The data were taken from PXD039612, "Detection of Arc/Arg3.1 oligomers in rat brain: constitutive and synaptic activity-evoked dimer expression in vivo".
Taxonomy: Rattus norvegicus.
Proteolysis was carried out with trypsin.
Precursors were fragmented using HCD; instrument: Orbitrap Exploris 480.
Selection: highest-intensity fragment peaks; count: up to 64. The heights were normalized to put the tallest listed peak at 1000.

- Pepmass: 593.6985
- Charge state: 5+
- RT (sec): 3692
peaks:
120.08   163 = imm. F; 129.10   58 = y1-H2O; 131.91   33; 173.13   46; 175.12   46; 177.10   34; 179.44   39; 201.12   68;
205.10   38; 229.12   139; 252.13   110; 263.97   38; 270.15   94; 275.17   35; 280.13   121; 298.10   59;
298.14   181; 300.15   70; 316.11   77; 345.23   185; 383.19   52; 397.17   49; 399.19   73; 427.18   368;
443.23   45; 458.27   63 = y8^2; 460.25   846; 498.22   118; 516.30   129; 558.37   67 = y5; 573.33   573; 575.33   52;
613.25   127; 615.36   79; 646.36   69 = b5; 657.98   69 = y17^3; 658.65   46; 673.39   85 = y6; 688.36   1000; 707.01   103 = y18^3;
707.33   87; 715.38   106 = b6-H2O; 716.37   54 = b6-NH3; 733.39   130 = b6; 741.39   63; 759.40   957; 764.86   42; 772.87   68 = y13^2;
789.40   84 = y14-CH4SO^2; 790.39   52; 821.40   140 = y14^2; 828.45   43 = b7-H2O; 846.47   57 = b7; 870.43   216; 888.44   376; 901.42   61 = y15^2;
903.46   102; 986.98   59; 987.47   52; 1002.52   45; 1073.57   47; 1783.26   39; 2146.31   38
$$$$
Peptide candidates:
* KFIQESIFGLC[+57.0215]PHM[+15.9949]TEDNKDLIQGK 90%
Modifications: carbamidomethylation on C11 and oxidation on M14
Mass error: +1.3 ppm
Backbone bonds with an ion: 10 of 24
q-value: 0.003
Precursor neutral mass: 2963.456 Da
Order not fixed by the main ion series: K1-E5, G9-L10, H13-D17, N18-K19, L21-K25